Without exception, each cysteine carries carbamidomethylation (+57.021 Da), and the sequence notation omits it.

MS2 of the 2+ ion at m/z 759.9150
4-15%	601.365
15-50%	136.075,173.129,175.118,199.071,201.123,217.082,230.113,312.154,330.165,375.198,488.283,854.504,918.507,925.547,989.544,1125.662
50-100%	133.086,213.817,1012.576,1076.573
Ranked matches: {"ESILSAAM[Oxidation]VLIAER": "very high"}
PTMs: oxidation on M8; Formula: C65H115N17O22S; Calculated mass: 1517.8123 Da; Mass error: +2.1 ppm; Matched intensity: 73%; Precursor neutral mass: 1517.815 Da
Marked peaks:
- 173.129: int(SI-CO)
- 175.118: y1
- 199.071: b2-H2O
- 201.123: int(SI)
- 217.082: b2
- 230.113: int(SAA)
- 312.154: b3-H2O
- 330.165: b3
- 375.198: y3
- 488.283: y4
- 601.365: y5
- 854.504: y8-CH4SO
- 918.507: y8
- 925.547: y9-CH4SO
- 989.544: y9
- 1012.576: y10-CH4SO
- 1076.573: y10
- 1125.662: y11-CH4SO

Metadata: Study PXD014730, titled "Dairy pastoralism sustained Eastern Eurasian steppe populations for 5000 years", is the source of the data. Proteolytic enzyme: trypsin. The mass spectrometer used for acquisition was Q Exactive.